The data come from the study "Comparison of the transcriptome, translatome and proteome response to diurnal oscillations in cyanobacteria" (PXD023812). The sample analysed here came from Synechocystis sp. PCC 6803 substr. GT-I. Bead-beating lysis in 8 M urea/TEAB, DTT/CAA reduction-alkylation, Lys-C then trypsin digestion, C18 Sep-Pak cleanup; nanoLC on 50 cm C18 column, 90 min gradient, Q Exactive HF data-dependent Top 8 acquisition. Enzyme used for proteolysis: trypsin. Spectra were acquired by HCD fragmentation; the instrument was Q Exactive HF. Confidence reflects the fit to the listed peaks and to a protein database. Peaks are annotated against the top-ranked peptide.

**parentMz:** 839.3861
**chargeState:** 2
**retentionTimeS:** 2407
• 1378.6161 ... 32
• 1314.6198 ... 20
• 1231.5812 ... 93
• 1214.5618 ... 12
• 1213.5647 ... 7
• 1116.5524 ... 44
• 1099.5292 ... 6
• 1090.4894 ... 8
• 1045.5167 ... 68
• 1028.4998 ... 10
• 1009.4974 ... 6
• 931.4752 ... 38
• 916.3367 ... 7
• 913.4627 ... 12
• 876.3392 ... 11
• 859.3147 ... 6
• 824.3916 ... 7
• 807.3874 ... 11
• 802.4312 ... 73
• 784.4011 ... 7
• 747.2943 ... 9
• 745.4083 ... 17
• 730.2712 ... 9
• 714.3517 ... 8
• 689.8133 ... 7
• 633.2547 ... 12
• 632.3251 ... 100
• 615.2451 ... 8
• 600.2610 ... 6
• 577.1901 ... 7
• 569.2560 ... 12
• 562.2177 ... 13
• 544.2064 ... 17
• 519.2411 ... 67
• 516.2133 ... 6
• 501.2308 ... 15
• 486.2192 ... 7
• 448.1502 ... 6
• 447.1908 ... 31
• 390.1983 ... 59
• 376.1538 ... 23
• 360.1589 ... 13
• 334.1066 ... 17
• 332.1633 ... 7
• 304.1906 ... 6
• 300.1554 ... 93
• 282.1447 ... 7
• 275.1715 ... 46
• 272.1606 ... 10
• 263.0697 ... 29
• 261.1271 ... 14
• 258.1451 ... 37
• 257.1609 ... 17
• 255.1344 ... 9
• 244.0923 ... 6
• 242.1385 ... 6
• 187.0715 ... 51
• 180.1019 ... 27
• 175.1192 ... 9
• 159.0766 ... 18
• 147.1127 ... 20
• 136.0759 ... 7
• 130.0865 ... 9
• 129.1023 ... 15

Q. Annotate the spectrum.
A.
147.11  y1+ +K
275.17  y2+ +Q
390.20  y3+ +D
519.24  y4+ +E
632.33  y5+ +L
745.41  y6+ +I
802.43  y7+ +G
931.48  y8+ +E
1045.52  y9+ +N
1116.55  y10+ +A
1231.58  y11+ +D
1378.62  y12+ +M[+15.9949]
689.81  y12++
187.07  b2+ +DA
300.16  b3+ +L
447.19  b4+ +M[+15.9949]
562.22  b5+ +D
633.25  b6+ +A
747.29  b7+ +N
876.34  b8+ +E
129.10  y1-H2O+
130.09  y1-NH3+
257.16  y2-H2O+
258.15  y2-NH3+
501.23  y4-H2O+
913.46  y8-H2O+
1099.53  y10-NH3+
1213.56  y11-H2O+
1214.56  y11-NH3+
1314.62  y12-CH4SO+
282.14  b3-H2O+
544.21  b5-H2O+
569.26  b6-CH4SO+
615.25  b6-H2O+
730.27  b7-NH3+
859.31  b8-NH3+
916.34  b9-NH3+
159.08  a2+
272.16  a3+
807.39  precursor-CH4SO++
244.09  internal-NE
261.13  internal-LM[+15.9949]
263.07  internal-M[+15.9949]D
332.16  internal-ALM[+15.9949]
334.11  internal-M[+15.9949]DA
376.15  internal-LM[+15.9949]D
448.15  internal-M[+15.9949]DAN
486.22  internal-LEDQ

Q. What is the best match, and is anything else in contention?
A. {"DALM[+15.9949]DANEGILEDQK": 0.99}

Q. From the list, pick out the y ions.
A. y1, y2, y3, y4, y5, y6, y7, y8, y9, y10, y11 and y12.